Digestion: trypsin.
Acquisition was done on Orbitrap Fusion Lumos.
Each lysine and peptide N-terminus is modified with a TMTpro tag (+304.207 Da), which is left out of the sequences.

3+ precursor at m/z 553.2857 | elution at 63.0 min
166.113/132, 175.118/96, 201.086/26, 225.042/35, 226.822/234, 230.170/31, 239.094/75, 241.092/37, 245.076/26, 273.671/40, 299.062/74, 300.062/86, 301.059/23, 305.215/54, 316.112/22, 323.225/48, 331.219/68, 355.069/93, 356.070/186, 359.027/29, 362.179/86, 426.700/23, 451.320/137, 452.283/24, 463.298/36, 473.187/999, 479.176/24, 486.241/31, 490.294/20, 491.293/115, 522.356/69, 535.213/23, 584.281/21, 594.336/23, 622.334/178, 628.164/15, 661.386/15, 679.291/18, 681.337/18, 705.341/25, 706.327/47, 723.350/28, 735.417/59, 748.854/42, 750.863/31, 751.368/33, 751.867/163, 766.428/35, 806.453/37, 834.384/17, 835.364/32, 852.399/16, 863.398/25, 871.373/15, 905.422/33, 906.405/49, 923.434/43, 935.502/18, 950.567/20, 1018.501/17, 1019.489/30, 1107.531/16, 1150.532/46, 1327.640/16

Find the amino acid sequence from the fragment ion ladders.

A neutral mass of 1656.835 Da follows from the precursor at m/z 553.2857 with charge 3+.

y ions in order from the C-terminus, measured from water plus a proton (19.018):
y1 175.118: +156.100 = R
y2 331.219: +156.101 = R
y? 723.350: +392.131 = a gap, left open
y? 852.399: +129.049 = E
y? 923.434: +71.035 = A
From the last y ion to the whole peptide (MH+): 734.41 = a gap, left open

b series, reading in from the N-terminus, initial value a proton (1.007):
b1 491.293: +490.286 = W with the terminal +304.21
b2 622.334: +131.041 = M
b3 735.417: +113.083 = L/I
b4 806.453: +71.036 = A
b5 935.502: +129.049 = E
b? 1327.640: +392.138 = a gap, left open
Step from the last b ion to MH+ less water: 312.19 = maybe R + R

So far the sequence reads WMLAE{392.138}RR, with masses in place of the unread parts. L = Leu or Ile.

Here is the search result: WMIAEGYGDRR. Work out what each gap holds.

The gap of 392.138 is GYGD, calculated 392.133.
Whole peptide: calculated 1656.837 Da, measured 1656.835.

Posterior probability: 0.99
Fragment assignments: 622.334 (b2); 166.113 (y2^2+); 491.293 (b1); 175.118 (y1); 362.179 (y6^2+); 331.219 (y2); 735.417 (b3); 305.215 (tag ion); 906.405 (y8-NH3); 706.327 (y6-NH3); 1150.532 (y10-NH3); 923.434 (y8); 806.453 (b4); 463.298 (a1); 905.422 (y8-H2O); 835.364 (y7-NH3); 486.241 (y4-NH3); 1019.489 (y9-NH3); 723.350 (y6); 705.341 (y6-H2O); 594.336 (a2); 426.700 (y7^2+); 584.281 (y10^2+); 935.502 (b5); 1018.501 (y9-H2O); 834.384 (y7-H2O); 1327.640 (b9); 852.399 (y7)